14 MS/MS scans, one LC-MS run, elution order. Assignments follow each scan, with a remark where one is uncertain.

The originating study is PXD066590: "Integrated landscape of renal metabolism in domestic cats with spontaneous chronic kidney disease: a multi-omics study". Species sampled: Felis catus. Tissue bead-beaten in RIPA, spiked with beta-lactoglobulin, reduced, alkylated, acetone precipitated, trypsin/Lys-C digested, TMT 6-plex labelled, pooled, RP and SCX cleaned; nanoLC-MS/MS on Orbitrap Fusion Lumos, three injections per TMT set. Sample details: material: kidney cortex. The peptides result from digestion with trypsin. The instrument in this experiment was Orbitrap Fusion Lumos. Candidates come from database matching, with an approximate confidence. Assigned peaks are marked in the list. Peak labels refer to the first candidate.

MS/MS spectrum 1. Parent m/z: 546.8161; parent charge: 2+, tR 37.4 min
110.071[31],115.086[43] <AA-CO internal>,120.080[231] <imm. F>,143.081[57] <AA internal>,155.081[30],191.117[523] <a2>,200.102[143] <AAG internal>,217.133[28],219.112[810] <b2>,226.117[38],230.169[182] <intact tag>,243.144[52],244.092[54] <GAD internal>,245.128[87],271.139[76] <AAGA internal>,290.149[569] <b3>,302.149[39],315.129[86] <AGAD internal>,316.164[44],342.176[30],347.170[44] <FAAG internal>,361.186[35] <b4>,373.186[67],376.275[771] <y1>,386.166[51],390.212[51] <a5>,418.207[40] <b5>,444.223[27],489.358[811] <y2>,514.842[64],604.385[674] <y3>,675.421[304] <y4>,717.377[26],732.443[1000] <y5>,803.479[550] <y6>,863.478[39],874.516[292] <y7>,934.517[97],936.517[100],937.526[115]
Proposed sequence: AFAAGADIK[TMT6plex] (near certain, 99%)

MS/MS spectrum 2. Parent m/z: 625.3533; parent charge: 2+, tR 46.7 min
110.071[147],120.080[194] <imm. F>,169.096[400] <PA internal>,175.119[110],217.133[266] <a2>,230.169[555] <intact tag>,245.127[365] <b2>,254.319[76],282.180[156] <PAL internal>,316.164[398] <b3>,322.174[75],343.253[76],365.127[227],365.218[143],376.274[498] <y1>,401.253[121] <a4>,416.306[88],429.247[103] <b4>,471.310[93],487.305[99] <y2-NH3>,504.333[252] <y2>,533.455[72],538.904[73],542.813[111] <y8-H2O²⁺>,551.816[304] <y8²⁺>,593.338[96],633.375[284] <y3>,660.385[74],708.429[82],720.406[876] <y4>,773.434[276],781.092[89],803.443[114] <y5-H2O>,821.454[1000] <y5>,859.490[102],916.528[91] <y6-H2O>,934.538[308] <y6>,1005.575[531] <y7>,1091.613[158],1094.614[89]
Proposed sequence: FPALTSEQK[TMT6plex] (near certain, 99%)

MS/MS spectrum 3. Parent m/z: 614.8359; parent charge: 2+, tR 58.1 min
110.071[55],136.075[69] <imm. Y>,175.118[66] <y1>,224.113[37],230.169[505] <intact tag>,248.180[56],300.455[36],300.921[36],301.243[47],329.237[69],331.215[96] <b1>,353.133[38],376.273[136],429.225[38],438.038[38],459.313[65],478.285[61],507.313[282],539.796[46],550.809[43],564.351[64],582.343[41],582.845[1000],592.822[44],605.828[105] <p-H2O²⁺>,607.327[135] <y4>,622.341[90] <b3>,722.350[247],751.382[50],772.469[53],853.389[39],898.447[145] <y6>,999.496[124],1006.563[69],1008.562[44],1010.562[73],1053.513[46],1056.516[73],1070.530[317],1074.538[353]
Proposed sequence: [TMT6plex]-TYQQFR[Deamidated]R (toss-up, 45%); [TMT6plex]-TYQQ[Deamidated]FRR (toss-up, 45%)
The site of the modification is ambiguous.

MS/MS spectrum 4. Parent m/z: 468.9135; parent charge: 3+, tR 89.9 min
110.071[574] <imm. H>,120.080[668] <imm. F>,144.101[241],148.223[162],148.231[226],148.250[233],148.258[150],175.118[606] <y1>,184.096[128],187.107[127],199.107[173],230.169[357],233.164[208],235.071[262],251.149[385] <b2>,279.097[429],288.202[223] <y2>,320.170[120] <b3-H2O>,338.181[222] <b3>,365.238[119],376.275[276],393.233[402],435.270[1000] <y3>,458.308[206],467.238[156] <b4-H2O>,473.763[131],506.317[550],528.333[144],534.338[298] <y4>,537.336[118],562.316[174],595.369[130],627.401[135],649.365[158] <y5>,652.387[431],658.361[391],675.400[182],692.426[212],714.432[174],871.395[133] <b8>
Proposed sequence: LHSFVGDDVFLR (near certain, 99%)

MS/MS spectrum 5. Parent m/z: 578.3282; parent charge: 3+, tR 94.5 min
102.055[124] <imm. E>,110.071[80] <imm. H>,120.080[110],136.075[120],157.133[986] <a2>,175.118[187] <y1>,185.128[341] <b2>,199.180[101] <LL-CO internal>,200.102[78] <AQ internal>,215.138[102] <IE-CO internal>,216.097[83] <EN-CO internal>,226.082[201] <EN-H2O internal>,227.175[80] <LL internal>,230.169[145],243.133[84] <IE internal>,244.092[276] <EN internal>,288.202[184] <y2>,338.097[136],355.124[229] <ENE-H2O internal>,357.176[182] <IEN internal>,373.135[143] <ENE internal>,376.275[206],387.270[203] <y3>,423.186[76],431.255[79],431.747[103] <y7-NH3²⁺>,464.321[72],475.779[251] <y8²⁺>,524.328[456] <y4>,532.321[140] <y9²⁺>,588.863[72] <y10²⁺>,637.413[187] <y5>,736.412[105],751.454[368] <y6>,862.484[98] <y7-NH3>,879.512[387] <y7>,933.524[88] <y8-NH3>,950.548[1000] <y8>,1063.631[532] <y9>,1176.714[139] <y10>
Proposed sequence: AIENELLAQNIHVIR (near certain, 99%)

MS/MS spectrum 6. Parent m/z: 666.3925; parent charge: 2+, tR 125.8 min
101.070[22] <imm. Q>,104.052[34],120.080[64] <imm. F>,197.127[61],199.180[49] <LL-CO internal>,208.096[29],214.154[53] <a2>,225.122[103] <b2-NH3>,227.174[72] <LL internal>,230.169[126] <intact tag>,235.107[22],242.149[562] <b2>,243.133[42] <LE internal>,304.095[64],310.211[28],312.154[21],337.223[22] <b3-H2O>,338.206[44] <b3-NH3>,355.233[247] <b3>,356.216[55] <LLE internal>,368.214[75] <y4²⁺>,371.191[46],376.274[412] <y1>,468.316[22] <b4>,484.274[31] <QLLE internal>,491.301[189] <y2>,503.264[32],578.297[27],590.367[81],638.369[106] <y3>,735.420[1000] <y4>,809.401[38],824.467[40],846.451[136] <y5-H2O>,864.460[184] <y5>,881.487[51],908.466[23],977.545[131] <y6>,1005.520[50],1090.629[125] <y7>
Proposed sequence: LQLLEPFDK[TMT6plex] (near certain, 99%)

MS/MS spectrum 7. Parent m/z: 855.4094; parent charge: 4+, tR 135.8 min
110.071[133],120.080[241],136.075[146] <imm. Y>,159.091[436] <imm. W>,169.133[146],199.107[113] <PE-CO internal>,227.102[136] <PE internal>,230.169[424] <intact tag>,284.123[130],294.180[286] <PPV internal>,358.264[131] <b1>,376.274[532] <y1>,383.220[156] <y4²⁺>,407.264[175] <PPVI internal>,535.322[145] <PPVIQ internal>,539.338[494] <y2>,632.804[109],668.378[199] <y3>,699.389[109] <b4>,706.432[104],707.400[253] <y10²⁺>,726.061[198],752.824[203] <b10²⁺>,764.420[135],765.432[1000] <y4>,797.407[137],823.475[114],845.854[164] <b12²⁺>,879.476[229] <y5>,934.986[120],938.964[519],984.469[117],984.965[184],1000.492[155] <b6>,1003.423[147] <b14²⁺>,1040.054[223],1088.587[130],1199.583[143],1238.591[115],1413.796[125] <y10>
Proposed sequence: [TMT6plex]-KPEDWDEEMDGEWEPPVIQNPEYK[TMT6plex] (likely, 65%); K[TMT6plex]PEDWDEEMDGEWEPPVIQNPEYK[TMT6plex] (long shot, 20%)
The site of the modification is ambiguous.

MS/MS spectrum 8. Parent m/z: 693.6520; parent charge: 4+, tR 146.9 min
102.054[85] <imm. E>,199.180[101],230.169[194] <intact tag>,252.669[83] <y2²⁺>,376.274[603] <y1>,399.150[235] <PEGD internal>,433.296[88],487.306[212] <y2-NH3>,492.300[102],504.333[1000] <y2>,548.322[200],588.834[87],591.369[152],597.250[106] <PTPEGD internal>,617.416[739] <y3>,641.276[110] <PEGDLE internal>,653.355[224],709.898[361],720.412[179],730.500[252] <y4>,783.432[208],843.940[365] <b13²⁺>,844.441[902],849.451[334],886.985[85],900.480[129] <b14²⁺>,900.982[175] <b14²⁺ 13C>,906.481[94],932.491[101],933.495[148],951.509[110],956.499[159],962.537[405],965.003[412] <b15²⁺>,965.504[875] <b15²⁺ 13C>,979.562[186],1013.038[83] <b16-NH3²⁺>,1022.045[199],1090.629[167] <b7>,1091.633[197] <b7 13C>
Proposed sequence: VYVEELK[TMT6plex]PTPEGDLEILLQK[TMT6plex] (very likely, 90%)

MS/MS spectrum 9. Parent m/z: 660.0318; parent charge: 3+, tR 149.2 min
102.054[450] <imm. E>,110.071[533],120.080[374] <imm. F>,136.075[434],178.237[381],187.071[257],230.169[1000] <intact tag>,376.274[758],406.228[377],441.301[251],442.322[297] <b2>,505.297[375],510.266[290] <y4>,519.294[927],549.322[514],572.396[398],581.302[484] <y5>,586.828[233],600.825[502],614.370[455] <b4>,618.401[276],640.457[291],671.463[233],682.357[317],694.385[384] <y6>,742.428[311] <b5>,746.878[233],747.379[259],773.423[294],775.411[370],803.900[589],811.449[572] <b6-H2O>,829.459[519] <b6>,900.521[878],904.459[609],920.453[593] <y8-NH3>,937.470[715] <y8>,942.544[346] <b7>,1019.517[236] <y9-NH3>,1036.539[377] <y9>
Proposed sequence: [TMT6plex]-VIGN[Deamidated]QSLVNELAFTSR (near certain, 98%)

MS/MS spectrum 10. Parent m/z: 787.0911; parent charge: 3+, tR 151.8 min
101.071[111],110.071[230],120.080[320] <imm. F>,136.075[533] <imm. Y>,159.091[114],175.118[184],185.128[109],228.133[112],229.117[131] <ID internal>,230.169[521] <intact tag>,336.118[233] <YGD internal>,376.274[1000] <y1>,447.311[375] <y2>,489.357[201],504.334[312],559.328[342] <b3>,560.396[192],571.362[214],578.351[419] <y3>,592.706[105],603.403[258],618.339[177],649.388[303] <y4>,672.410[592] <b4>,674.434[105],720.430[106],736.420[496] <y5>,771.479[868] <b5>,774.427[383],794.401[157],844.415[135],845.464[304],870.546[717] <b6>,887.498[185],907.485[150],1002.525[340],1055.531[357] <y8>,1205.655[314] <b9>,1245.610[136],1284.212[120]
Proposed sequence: [TMT6plex]-TIDLVVYGDVN[Deamidated]GFSAMAK[TMT6plex] (very likely, 90%)

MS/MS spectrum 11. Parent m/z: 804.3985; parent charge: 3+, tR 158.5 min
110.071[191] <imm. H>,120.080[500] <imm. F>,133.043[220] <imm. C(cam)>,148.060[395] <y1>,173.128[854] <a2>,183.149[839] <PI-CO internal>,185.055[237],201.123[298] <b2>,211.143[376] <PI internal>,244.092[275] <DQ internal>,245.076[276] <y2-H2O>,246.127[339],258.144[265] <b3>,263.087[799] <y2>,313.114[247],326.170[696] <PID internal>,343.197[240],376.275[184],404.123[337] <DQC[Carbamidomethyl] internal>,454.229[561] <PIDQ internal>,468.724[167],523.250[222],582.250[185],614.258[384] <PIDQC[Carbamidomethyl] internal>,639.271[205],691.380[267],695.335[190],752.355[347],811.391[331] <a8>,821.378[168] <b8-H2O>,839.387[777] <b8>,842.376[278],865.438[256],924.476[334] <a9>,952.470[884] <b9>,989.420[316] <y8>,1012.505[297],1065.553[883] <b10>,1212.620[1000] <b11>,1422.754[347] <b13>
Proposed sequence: SLGLTDDHIIFPIPIDQC[Carbamidomethyl]IDE (very likely, 90%)

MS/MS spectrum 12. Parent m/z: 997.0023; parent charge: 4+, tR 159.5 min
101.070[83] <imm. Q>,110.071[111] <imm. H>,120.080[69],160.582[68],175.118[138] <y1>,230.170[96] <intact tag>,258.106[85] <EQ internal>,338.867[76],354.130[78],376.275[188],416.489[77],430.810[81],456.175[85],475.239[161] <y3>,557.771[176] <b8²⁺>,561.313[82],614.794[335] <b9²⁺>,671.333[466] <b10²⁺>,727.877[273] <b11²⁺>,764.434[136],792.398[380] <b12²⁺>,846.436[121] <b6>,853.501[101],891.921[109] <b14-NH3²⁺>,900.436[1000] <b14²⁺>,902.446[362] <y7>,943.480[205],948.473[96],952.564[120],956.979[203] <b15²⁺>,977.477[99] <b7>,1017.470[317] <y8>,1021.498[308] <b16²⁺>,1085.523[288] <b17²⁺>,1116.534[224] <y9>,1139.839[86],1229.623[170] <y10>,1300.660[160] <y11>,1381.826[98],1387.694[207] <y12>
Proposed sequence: [TMT6plex]-EVAETSMHNLLETDIEQVSQLSALVDAQLDYHR isolated at M+1 (near certain, 99%)

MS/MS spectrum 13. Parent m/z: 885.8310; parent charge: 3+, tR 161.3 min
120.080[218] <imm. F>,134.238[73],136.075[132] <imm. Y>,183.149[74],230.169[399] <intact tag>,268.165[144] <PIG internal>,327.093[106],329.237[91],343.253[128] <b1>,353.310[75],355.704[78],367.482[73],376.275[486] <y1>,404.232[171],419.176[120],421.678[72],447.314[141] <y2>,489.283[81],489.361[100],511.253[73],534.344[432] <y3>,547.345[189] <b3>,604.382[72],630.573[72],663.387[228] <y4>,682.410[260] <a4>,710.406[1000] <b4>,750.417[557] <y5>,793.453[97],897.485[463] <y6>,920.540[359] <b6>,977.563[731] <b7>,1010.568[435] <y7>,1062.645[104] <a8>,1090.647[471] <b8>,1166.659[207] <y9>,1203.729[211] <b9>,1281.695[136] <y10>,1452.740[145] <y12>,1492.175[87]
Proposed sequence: [TMT6plex]-IFGYPIGIIGNN[Deamidated]GVLFSESAK[TMT6plex] (very likely, 85%); none of these (long shot, 15%)

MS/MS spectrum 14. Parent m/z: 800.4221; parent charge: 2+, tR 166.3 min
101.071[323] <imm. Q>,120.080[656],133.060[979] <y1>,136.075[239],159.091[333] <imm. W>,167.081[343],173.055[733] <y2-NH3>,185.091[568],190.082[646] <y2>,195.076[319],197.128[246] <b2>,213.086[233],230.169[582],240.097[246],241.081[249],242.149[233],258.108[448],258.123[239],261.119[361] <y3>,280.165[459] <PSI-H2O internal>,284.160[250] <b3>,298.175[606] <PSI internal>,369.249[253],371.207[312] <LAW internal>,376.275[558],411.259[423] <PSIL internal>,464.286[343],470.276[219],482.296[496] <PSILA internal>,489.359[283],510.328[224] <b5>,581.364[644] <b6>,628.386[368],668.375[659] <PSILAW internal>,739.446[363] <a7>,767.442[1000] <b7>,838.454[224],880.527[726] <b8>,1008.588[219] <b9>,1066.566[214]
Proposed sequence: VPSILAWIQETTAGN (near certain, 99%)